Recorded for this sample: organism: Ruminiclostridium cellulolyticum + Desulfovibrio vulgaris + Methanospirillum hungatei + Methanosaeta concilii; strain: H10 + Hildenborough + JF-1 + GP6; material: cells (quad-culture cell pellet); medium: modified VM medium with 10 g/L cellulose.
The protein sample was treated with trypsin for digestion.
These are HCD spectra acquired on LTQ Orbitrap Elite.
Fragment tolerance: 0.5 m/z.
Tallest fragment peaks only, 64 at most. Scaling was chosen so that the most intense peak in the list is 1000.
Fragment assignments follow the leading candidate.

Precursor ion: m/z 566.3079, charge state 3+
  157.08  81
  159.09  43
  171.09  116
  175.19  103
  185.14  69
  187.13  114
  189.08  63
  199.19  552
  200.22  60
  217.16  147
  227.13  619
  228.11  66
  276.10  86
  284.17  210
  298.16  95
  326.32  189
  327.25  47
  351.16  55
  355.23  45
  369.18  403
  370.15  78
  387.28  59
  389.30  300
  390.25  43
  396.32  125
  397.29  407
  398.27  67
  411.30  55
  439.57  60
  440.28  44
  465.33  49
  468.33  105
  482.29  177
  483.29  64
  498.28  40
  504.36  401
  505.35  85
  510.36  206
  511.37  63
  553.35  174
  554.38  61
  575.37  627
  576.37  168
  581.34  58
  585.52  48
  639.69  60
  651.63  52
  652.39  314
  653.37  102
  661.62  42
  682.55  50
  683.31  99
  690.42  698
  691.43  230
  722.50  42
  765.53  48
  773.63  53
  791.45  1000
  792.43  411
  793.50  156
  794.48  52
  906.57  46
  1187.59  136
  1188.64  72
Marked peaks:
mz,ion
175.19,y1
276.10,y2
389.30,y3
504.36,y4
575.37,y5
690.42,y6
791.45,y7
396.32,y7++
1187.59,y11
227.13,b2
326.32,b3
581.34,b6
906.57,b9
157.08,y1-H2O
585.52,y11-H2O++
199.19,a2
397.29,b4 or b8++
510.36,y9++ or b5
390.25,y3 13C
505.35,y4 13C
576.37,y5 13C
691.43,y6 13C
1188.64,y11 13C
Peptide: ILVAIAD(-18.01)DITDADLTR (50%); ILVAIADD(-18.01)ITDADLTR (40%)
Species: Ruminiclostridium cellulolyticum